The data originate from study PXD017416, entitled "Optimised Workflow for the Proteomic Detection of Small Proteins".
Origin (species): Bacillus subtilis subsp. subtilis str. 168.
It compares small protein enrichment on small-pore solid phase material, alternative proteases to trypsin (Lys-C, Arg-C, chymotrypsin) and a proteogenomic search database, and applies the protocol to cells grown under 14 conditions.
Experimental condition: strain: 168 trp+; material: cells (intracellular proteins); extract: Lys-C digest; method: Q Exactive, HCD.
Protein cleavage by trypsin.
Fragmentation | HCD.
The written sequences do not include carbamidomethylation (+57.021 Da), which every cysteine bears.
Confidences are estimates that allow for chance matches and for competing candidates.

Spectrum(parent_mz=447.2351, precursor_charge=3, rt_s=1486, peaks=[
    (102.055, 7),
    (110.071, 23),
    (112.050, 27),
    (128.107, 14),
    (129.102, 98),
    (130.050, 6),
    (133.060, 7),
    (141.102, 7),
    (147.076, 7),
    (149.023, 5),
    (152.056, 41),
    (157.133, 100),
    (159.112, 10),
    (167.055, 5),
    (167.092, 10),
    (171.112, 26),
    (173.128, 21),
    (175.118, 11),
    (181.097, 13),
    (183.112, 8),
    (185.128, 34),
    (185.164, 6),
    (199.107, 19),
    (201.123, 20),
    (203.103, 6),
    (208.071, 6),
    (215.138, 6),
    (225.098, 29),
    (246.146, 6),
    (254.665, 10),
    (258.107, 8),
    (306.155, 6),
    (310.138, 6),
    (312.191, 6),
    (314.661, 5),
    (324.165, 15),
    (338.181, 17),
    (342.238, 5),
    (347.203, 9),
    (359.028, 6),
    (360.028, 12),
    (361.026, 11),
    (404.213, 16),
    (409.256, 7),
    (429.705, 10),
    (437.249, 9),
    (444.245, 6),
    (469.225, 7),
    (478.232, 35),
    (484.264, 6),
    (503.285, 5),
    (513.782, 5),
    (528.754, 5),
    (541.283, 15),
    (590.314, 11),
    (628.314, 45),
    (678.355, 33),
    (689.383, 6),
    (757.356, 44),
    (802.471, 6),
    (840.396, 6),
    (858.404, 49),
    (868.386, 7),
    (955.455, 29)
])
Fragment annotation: 175.118: y1 +R, 347.203: y3 +TA, 484.264: y4 +H, 541.283: y5 +G, 628.314: y6 +S, 314.661: y6^2, 757.356: y7 +E, 858.404: y8 +T, 429.705: y8^2, 955.455: y9 +P, 478.232: y9^2, 528.754: y10^2 +T, 185.128: b2 +AI, 840.396: y8-H2O, 469.225: y9-H2O^2, 157.133: a2, 171.112: TP-CO internal, 173.128: VT-CO internal, 181.097: TP-H2O internal, 183.112: VT-H2O internal, 199.107: TP internal, 201.123: VT internal, 102.055: E immonium, 110.071: H immonium
Best candidate: AIVTPTESGHTAR (0.99)
Error: -4.3 ppm | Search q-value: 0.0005 | Protein match: Pyruvate kinase (pyk, P80885) | Observed mass: 1338.683 Da | Cleavage: one end was not made by the enzyme | Residues whose order the peaks leave open: A1-I2, T11-A12